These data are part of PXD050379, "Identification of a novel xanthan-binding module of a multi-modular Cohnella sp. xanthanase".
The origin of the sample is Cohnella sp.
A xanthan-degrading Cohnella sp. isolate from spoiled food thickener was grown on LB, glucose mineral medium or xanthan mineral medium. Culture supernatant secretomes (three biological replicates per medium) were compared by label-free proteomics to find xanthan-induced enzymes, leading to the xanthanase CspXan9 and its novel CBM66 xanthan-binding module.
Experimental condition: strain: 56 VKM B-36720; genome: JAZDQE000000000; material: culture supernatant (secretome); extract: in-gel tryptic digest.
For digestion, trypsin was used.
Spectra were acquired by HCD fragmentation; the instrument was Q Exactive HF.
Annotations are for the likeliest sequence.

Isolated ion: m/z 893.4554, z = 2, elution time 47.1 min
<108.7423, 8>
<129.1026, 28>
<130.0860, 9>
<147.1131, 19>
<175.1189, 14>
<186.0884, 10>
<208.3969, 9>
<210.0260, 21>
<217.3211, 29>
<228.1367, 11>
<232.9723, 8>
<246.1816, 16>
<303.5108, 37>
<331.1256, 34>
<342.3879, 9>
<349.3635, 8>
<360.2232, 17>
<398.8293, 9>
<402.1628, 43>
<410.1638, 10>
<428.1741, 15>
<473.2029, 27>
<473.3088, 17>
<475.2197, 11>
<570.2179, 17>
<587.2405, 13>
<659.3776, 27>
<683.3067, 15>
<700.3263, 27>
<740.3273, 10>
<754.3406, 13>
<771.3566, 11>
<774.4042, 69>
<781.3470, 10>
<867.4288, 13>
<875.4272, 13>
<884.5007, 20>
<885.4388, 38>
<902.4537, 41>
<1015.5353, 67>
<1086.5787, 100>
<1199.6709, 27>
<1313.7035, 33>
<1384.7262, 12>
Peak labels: y1 = 147.11 | y2 = 246.18 | y3 = 360.22 | y4 = 473.31 | y6 = 659.38 | y7 = 774.40 | y8 = 902.45 | y9 = 1015.54 | y10 = 1086.58 | y11 = 1199.67 | y12 = 1313.70 | y13 = 1384.73 | b3 = 331.13 | b4 = 402.16 | b5 = 473.20 | b6 = 587.24 | b7 = 700.33 | b8 = 771.36 | y1-H2O = 129.10 | y1-NH3 = 130.09 | y8-NH3 = 885.44 | b6-NH3 = 570.22 | b7-NH3 = 683.31 | b8-NH3 = 754.34 | b9-NH3 = 867.43 | internal NA = 186.09 | internal NL = 228.14
Top hit: DTNAANLALQN[+0.9840]GELNVK (prob. 0.99)
Formula: C74H124N22O29; Calculated monoisotopic mass: 1784.8905 Da; Mass error: +3.2 ppm; Intensity explained: 76%; Bond coverage: 13 of 16; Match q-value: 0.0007; Protein: ABC transporter substrate-binding protein (KB449_02780, A0ABT6TAJ9); Neutral mass: 1784.896 Da